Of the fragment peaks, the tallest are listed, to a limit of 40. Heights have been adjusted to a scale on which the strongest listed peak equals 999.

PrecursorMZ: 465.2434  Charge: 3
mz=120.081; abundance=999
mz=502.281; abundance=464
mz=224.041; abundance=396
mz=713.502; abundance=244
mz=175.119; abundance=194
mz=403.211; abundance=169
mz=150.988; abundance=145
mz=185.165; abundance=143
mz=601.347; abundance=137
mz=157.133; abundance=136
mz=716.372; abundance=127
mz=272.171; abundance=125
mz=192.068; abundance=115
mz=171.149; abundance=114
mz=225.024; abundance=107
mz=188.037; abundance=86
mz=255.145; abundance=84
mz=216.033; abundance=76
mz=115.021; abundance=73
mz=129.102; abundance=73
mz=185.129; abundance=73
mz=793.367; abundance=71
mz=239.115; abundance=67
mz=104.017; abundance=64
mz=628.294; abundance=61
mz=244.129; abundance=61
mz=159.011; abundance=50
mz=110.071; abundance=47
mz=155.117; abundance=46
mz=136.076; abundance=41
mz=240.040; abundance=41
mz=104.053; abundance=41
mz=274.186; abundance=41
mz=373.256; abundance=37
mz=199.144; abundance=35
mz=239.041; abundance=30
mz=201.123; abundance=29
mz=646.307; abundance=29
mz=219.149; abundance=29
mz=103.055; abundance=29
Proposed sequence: KEAESTFVVMPR
Posterior probability: 0.99
Elemental formula: C61H100N16O19S
Monoisotopic mass: 1392.7071 Da
Mass error: +0.9 ppm
Explained intensity: 51%
Protein: Probable ATP-dependent helicase YpvA (ypvA, P50831)
Protein positions: 394-405
Species: Bacillus subtilis
Stretches of unproven order: K1-T6
Peak assignments: 175.119 [y1 +R], 272.171 [y2 +P], 403.211 [y3 +M], 502.281 [y4 +V], 601.347 [y5 +V], 646.307 [b6], 793.367 [b7 +F], 255.145 [y2-NH3], 628.294 [b6-H2O], 171.149 [internal VV-CO], 199.144 [internal VV], 104.053 [imm. M], 120.081 [imm. F]

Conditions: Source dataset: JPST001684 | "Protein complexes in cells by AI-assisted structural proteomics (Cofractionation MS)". Organism of origin: Bacillus subtilis subsp. subtilis str. 168. Conditions of this sample: strain: 168. The sample was digested using trypsin. MS instrument: Q Exactive.